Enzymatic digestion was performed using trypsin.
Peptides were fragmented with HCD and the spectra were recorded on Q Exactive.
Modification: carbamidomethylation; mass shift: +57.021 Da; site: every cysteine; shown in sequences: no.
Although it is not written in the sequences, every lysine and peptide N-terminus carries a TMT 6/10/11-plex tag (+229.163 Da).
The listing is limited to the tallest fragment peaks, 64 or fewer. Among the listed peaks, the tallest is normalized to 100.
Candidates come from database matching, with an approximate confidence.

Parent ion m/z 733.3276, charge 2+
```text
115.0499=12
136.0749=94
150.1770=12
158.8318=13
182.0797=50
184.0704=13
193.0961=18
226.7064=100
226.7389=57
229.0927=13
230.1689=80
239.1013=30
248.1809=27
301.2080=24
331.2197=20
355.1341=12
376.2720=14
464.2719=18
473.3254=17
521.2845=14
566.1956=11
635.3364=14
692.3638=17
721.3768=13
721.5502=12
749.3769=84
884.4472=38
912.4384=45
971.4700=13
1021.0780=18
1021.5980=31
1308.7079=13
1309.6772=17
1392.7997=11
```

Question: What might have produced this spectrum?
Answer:
1) AYGGGGGYSGGGGGY - 0.99

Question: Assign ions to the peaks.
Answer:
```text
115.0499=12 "int GG"
136.0749=94 "immonium Y"
150.1770=12 "n/a"
158.8318=13 "n/a"
182.0797=50 "y1+"
184.0704=13 "n/a"
193.0961=18 "n/a"
226.7064=100 "n/a"
226.7389=57 "n/a"
229.0927=13 "int GGGG"
230.1689=80 "intact tag"
239.1013=30 "y2+"
248.1809=27 "n/a"
301.2080=24 "b1+"
331.2197=20 "n/a"
355.1341=12 "n/a"
376.2720=14 "n/a"
464.2719=18 "b2+"
473.3254=17 "n/a"
521.2845=14 "b3+"
566.1956=11 "n/a"
635.3364=14 "b5+"
692.3638=17 "b6+"
721.3768=13 "a7+"
721.5502=12 "n/a"
749.3769=84 "b7+"
884.4472=38 "a8+"
912.4384=45 "b8+"
971.4700=13 "n/a"
1021.0780=18 "n/a"
1021.5980=31 "n/a"
1308.7079=13 "n/a"
1309.6772=17 "n/a"
1392.7997=11 "n/a"
```

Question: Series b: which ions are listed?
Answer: b1, b2, b3, b5, b6, b7 and b8.